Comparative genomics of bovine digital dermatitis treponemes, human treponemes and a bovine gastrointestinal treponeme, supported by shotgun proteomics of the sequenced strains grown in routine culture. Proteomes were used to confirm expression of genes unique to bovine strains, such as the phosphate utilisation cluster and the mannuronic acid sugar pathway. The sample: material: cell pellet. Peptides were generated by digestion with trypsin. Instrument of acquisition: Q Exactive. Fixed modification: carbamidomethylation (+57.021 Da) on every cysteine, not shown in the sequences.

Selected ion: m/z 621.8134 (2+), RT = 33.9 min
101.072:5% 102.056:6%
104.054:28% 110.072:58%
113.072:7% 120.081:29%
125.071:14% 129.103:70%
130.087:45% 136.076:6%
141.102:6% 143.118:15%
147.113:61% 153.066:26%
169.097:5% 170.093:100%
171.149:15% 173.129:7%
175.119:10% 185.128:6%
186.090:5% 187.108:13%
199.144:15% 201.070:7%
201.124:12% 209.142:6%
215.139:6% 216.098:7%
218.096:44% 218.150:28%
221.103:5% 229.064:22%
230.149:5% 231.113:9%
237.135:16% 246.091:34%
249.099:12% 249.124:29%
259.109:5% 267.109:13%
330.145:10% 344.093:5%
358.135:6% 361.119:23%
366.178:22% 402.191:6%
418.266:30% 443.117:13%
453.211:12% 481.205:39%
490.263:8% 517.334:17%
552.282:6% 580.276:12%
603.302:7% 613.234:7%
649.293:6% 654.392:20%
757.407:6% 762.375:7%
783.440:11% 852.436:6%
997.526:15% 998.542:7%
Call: NMDVEHVSLAK
Match confidence: 99%
Modifications: none | Chemical formula: C52H87N15O18S | Theoretical neutral mass: 1241.6074 Da | Precursor error: +3.9 ppm | Matched intensity: 61% | Cleavages seen: 8 of 10 | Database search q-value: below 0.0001 | Protein: Coenzyme A biosynthesis bifunctional protein CoaBC (coaBC, A0A0B7GVH2) | Neutral mass: 1241.612 Da | Order taken from the database: N1-M2, S8-L9
What each peak is:
101.072:5% [unknown] 102.056:6% [immonium E]
104.054:28% [immonium M] 110.072:58% [immonium H]
113.072:7% [unknown] 120.081:29% [unknown]
125.071:14% [unknown] 129.103:70% [y1-H2O+]
130.087:45% [y1-NH3+] 136.076:6% [unknown]
141.102:6% [unknown] 143.118:15% [unknown]
147.113:61% [y1+] 153.066:26% [unknown]
169.097:5% [VS-H2O internal] 170.093:100% [unknown]
171.149:15% [unknown] 173.129:7% [unknown]
175.119:10% [unknown] 185.128:6% [LA internal]
186.090:5% [unknown] 187.108:13% [VS internal]
199.144:15% [unknown] 201.070:7% [unknown]
201.124:12% [y2-NH3+] 209.142:6% [HV-CO internal]
215.139:6% [unknown] 216.098:7% [unknown]
218.096:44% [a2+] 218.150:28% [y2+]
221.103:5% [unknown] 229.064:22% [b2-NH3+]
230.149:5% [unknown] 231.113:9% [unknown]
237.135:16% [HV internal] 246.091:34% [b2+]
249.099:12% [EH-H2O internal] 249.124:29% [unknown]
259.109:5% [unknown] 267.109:13% [EH internal]
330.145:10% [unknown] 344.093:5% [b3-NH3+]
358.135:6% [unknown] 361.119:23% [b3+]
366.178:22% [VEH internal] 402.191:6% [unknown]
418.266:30% [y4+] 443.117:13% [unknown]
453.211:12% [EHVS internal] 481.205:39% [DVEH internal]
490.263:8% [y9-H2O++] 517.334:17% [y5+]
552.282:6% [unknown] 580.276:12% [unknown]
603.302:7% [unknown] 613.234:7% [unknown]
649.293:6% [unknown] 654.392:20% [y6+]
757.407:6% [unknown] 762.375:7% [unknown]
783.440:11% [y7+] 852.436:6% [unknown]
997.526:15% [y9+] 998.542:7% [unknown]